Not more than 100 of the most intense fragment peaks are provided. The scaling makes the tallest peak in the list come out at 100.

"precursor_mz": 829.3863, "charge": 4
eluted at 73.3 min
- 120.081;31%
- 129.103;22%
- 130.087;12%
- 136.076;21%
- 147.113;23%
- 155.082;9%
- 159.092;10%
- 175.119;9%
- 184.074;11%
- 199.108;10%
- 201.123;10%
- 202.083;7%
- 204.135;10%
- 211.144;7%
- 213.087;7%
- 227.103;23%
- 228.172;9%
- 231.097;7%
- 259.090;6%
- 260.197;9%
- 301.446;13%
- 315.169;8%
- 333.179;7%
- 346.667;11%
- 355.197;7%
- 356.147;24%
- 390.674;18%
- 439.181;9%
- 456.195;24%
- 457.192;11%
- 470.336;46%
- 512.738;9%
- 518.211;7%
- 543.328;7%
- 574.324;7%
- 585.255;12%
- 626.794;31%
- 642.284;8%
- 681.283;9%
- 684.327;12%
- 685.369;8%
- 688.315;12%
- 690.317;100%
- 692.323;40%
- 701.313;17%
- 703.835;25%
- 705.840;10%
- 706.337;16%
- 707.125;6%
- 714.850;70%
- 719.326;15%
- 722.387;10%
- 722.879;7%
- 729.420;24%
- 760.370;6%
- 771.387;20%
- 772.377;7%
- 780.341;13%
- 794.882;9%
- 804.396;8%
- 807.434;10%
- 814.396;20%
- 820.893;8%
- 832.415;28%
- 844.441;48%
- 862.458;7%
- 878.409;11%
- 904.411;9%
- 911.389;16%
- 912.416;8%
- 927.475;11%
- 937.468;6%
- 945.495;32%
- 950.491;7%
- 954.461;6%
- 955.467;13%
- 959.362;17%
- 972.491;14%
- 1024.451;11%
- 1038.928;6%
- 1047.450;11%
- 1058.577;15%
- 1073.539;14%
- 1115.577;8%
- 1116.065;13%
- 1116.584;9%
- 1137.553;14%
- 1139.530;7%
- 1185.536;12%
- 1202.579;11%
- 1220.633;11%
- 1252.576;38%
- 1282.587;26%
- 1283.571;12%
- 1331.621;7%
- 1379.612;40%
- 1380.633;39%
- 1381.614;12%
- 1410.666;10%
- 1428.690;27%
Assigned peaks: y1 +K 147.113; y2 +G 204.135; y3 +E 333.179; y6 +PFD 692.323; y6²⁺ 346.667; y7 +W 878.409; y10 +GSY 1185.536; y11 +P 1282.587; y12 +P 1379.612; y12²⁺ 690.317; y22²⁺ 1202.579; b4 518.211; b5 +Y 681.283; b6 +V 780.341; b6²⁺ 390.674; b7 +M 911.389; b7²⁺ 456.195; b8 +I 1024.451; b8²⁺ 512.738; b9 +L 1137.553; b10 +D 1252.576; b10²⁺ 626.794; b12²⁺ +PG 703.835; b13²⁺ +I 760.370; b16²⁺ +SNS 904.411; y1-H2O 129.103; y1-NH3 130.087; y3-H2O 315.169; b11-H2O 1331.621; b14-H2O²⁺ 794.882; internal PGIS 355.197; internal PPGSYW 688.315; imm. F 120.081; imm. Y 136.076; imm. W 159.092
Peptide call: HDQHYVMILDPGISNSQPPGSYWPFDEGK, 99%
Chemical formula: C150H212N38O46S
Precursor mass error: +0.7 ppm
Bond coverage: 18 of 28
Protein: Lysosomal alpha-glucosidase isoform X1 (gaa2, A0A8M3AXU8)
Observed mass: 3313.516 Da
Residues whose order the peaks leave open: H1-H4, P11-G12, S14-S16, G20-Y22, P24-D26
Probably co-isolated: EELSM[Oxidation]LILLPEETQDGSDPLLK (3+, m/z 829.43): b2 259.090; y2 260.197; y4 470.336; b6 719.326; y7 729.420; b7 832.415; y8 844.441; b8 945.495; b9 1058.577; y13 1428.690

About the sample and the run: organism=Danio rerio. Conditions of this sample: material: gastrointestinal tract. The proteins were cleaved with trypsin. Precursors were fragmented using HCD; instrument: Q Exactive HF.